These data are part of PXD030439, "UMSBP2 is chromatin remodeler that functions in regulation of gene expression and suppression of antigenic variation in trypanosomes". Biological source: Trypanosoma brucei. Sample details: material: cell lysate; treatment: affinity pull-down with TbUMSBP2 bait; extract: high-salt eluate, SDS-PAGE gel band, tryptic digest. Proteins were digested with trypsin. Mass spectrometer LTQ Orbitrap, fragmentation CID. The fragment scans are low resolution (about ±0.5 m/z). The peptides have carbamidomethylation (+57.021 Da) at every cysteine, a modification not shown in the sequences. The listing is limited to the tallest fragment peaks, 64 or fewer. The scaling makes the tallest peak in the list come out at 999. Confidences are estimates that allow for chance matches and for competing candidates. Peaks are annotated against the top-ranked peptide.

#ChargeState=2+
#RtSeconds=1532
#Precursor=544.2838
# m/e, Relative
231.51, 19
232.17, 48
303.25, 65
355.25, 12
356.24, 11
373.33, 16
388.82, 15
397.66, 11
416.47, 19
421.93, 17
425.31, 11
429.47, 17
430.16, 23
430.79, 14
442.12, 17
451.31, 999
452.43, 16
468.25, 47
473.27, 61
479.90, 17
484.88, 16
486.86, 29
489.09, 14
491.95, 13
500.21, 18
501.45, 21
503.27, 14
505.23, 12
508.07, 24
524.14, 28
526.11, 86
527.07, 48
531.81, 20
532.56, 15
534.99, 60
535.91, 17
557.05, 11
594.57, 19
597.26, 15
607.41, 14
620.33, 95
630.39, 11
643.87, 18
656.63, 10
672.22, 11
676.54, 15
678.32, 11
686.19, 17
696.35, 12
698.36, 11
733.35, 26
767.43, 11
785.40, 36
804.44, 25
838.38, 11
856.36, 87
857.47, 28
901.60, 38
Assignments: 232.17: y2+, 303.25: y3+, 451.31: y9++, 468.25: b5+, 473.27: y5+, 486.86: y10++, 620.33: y6+, 733.35: y7+, 785.40: b8+, 804.44: y8+, 856.36: b9+, 857.47: b9+ isotope, 901.60: y9+
Top candidate: DAPALM(ox)GLAGR (near certain)
PTMs: oxidation on M6
Matched intensity: 65%
Backbone bonds with an ion: 8 of 10
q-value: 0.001
Precursor neutral mass: 1086.553 Da